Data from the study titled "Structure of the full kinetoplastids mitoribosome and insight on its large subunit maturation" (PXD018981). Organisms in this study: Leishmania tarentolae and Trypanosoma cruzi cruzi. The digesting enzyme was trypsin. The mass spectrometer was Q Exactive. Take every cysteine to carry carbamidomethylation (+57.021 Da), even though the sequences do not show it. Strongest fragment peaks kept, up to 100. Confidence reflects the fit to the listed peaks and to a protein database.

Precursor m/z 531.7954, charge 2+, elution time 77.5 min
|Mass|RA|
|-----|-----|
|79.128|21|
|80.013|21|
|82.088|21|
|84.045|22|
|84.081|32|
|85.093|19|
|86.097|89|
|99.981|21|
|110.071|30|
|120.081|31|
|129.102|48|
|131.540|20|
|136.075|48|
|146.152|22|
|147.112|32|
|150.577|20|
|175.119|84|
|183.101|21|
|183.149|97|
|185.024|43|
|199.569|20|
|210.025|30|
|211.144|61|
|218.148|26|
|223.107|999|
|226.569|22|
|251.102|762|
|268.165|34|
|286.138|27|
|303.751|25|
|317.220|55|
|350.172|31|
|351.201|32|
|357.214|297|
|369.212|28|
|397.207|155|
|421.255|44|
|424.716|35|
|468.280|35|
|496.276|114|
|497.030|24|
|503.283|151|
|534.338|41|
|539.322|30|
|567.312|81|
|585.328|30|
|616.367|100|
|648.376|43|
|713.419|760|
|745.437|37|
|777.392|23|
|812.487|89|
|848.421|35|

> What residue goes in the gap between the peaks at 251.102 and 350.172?
Taking the difference yields 99.070, in agreement with valine (V), residue mass 99.068.

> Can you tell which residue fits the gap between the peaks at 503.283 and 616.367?
Gap: 113.084 | Match: leucine or isoleucine (L/I) | Residue mass: 113.084

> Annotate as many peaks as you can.
84.045 immonium E-H2O
84.081 immonium K-NH3
86.097 immonium L/I
129.102 y1-H2O
136.075 immonium Y
147.112 y1
183.149 int PL-CO
211.144 int PL
218.148 y2
223.107 a2
251.102 b2
268.165 int PLG
286.138 int GEV
317.220 y3
350.172 b3
357.214 y7(2+)
397.207 int PLGE
496.276 int PLGEV
503.283 y5
567.312 int PLGEVA
616.367 y6
713.419 y7
812.487 y8

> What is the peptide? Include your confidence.
#1 SYVPLGEVAK: confident
Likely also present: ATERFKDPNLFVR, charge 3, m/z 531.62; its peaks: y1 175.119, y3 421.255, y4 534.338, y6 745.437, b7 848.421